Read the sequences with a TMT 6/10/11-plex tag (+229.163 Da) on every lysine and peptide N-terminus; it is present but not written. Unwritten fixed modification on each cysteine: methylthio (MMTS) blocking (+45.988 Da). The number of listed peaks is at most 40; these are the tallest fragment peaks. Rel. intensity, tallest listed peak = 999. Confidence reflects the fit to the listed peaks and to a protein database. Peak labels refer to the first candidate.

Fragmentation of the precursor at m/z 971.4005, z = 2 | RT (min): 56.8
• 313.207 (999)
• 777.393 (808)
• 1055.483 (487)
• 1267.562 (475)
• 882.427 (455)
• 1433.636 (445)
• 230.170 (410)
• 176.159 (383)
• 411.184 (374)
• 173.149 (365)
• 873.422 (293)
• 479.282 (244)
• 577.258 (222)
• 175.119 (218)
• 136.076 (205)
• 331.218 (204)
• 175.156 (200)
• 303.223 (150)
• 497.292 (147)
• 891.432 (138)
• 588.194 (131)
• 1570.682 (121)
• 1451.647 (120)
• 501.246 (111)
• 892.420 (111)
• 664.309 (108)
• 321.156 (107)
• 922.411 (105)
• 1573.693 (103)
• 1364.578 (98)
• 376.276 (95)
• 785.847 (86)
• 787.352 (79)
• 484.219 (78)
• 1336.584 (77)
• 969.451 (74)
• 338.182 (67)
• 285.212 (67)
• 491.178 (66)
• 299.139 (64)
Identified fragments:
y1 +R	175.119
y2 +Y	338.182
y3 +Y	501.246
y4 +Y	664.309
y5 +L	777.393
y6 +D	892.420
y7 +Y	1055.483
y9 +PD	1267.562
b1 +T(+79.97)	411.184
y2-NH3	321.156
y3-NH3	484.219
y10-H3PO4	1336.584
y11-H3PO4	1433.636
b3-H3PO4	577.258
prec-H3PO4(2+)	922.411
int. PDYD	491.178
imm(Y)	136.076
whole tag	230.170
Interpretation: T(+79.97)PS(+79.97)PDYDLYYYR (very high, 99%)
Modifications: phosphorylation on T1 and phosphorylation on S3; Chemical formula: C81[13C]4H119N16[15N]O31P2; Monoisotopic mass: 1940.7838 Da; Mass error: +1.4 ppm; Share of listed intensity explained: 49%; Backbone bonds with an ion: 9 of 11; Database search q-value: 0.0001; Protein match: Titin (Ttn, A2ASS6); Organism: Mus musculus; Measured neutral mass: 1940.786 Da

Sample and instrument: The specimen is from Mus musculus. Sample details: strain: C57BL/6J; material: quadriceps muscle; extract: TiO2 phosphopeptide enrichment (acetyl-lysine flow-through); sex: male; mixed groups: young, aged, aged + Corylin, pooled reference. The proteins were cleaved with trypsin. Acquisition instrument: Orbitrap Fusion Lumos.